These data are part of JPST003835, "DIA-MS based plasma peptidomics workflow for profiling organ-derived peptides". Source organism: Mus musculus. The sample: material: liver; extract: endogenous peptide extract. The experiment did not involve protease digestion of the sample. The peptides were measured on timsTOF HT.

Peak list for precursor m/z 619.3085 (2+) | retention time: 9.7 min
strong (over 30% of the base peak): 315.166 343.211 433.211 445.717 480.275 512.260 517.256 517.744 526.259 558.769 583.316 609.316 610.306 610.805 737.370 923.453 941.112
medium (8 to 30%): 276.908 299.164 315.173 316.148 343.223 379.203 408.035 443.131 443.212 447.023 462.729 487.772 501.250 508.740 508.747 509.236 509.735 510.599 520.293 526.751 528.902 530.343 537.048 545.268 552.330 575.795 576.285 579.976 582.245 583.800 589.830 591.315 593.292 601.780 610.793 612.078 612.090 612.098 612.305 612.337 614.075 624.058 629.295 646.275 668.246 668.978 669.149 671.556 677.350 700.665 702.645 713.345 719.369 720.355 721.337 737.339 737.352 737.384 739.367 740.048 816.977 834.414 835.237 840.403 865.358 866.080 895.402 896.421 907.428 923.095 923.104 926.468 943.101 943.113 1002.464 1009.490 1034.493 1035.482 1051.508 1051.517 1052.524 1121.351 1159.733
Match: SVQWQEHRPA 99%
Molecular formula: C54H80N18O16 | Intensity explained: 34% | Backbone bonds with an ion: 7 of 9 | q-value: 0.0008 | Source protein: Lysosomal alpha-mannosidase (Man2b1, O09159) | Location: 1004-1013 | Measured neutral mass: 1236.602 Da | Order not shown by the fragments: V2-Q3, P9-A10
Annotated peaks: 315.17 b3, 343.21 y3, 480.28 y4, 501.25 b4, 517.26 b8-18^2, 517.74 b8-17^2, 526.26 b8^2, 575.80 y9^2, 609.32 y5, 610.31 prec-18^2, 610.79 prec-17^2, 610.81 prec-18^2+i, 629.30 b5, 719.37 y6-18, 720.36 y6-17, 737.37 y6, 895.40 b7, 923.45 y7, 1034.49 b8-17, 1051.51 b8